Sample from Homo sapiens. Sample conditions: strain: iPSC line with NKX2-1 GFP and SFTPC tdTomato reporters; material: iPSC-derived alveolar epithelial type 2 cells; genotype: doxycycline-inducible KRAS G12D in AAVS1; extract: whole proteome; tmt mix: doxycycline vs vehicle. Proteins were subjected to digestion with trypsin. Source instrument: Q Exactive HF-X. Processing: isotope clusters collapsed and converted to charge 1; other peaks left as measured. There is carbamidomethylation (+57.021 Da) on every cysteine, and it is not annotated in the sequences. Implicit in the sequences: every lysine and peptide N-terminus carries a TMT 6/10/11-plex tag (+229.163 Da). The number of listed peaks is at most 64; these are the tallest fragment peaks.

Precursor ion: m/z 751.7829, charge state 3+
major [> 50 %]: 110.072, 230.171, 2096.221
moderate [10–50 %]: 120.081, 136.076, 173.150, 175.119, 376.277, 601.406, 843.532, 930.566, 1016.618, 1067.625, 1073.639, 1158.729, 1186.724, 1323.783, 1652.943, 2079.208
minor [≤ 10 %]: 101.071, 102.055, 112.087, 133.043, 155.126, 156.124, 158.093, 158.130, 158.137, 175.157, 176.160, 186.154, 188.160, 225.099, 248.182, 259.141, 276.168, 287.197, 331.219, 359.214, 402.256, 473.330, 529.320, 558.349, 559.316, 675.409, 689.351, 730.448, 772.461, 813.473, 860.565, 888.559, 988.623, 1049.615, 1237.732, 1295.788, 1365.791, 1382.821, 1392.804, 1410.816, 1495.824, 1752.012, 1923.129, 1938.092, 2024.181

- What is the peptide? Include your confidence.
  TAKEQGIHSLEVLITR
Reliability: confident, 99%

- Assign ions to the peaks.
  immonium Q 101.07, immonium E 102.06, immonium H 110.07, immonium R-17 112.09, y1-17 158.09, y1 175.12, internal HS 225.10, intact tag 230.17, y2-17 259.14, y2 276.17, b1 331.22, b2 402.26, internal AKE 558.35, y5 601.41, y6 730.45, y7 843.53, a4 860.57, b4 888.56, y8 930.57, a5 988.62, b5 1016.62, y9-18 1049.62, y9 1067.63, b6 1073.64, a7 1158.73, b7 1186.72, y11 1237.73, a8 1295.79, b8 1323.78, y12 1365.79, a9 1382.82, b9-18 1392.80, b9 1410.82, b11 1652.94, b12 1752.01, y15 1923.13

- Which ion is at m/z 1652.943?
  m/z 1652.943 is labelled b11, which refers to the first 11 residues (TAKEQGIHSLE), charge 1+.

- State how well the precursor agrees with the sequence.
  Theoretical m/z 751.7825; mass error +0.5 ppm.